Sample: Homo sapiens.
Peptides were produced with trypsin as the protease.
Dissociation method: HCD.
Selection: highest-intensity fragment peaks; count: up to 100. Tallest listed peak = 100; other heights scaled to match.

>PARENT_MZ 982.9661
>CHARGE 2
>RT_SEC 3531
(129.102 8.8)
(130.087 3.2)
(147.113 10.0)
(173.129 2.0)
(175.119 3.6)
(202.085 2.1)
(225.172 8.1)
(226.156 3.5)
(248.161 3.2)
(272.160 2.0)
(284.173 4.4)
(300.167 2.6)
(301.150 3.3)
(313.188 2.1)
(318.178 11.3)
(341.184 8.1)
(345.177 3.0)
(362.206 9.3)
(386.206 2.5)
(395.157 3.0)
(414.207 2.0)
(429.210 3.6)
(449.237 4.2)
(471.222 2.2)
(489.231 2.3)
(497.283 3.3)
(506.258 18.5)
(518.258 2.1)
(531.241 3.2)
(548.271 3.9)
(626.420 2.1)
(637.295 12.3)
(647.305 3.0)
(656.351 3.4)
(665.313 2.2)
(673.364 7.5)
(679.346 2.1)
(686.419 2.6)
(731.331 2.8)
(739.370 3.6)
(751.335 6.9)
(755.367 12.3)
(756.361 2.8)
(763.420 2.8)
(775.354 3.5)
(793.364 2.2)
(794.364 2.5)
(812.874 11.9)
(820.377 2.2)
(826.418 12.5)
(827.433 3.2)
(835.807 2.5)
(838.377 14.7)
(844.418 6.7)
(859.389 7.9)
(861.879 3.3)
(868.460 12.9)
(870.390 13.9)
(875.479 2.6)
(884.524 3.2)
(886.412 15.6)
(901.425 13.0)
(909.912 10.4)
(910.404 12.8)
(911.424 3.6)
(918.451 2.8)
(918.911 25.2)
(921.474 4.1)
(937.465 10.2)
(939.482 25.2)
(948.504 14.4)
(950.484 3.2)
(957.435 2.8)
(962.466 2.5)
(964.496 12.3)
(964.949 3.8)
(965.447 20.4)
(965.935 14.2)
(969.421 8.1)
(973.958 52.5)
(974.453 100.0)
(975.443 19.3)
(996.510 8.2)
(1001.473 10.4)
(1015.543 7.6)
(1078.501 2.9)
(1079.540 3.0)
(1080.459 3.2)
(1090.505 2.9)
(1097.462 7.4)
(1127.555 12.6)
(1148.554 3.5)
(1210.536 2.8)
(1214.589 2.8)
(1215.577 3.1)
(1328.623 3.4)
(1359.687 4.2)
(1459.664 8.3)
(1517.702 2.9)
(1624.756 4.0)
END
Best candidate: KPDREEIQMSNMGSNTK (99%)
Modified residues: none
Calculated mass: 1963.9092 Da
Mass error: +4.3 ppm
Organism: Homo sapiens
Interpreted peaks:
m/z 129.102: y1-H2O+
m/z 130.087: y1-NH3+
m/z 147.113: y1+
m/z 202.085: int. SN
m/z 226.156: b2+
m/z 248.161: y2+
m/z 313.188: a3+
m/z 341.184: b3+
m/z 345.177: y3-NH3+
m/z 362.206: y3+
m/z 449.237: y4+
m/z 489.231: y5-NH3+
m/z 497.283: b4+
m/z 506.258: y5+
m/z 637.295: y6+
m/z 751.335: y7+
m/z 755.367: b6+
m/z 793.364: b14-H2O++
m/z 812.874: y14++
m/z 820.377: y8-H2O+
m/z 838.377: y8+
m/z 859.389: b15++
m/z 861.879: y15-NH3++
m/z 868.460: b7+
m/z 870.390: y15++
m/z 909.912: b16++
m/z 910.404: y16-NH3++
m/z 918.911: y16++
m/z 969.421: y9+
m/z 973.958: precursor-H2O++
m/z 974.453: precursor-NH3++
m/z 996.510: b8+
m/z 1080.459: y10-NH3+
m/z 1097.462: y10+
m/z 1127.555: b9+
m/z 1210.536: y11+
m/z 1214.589: b10+
m/z 1328.623: b11+
m/z 1459.664: b12+
m/z 1624.756: y14+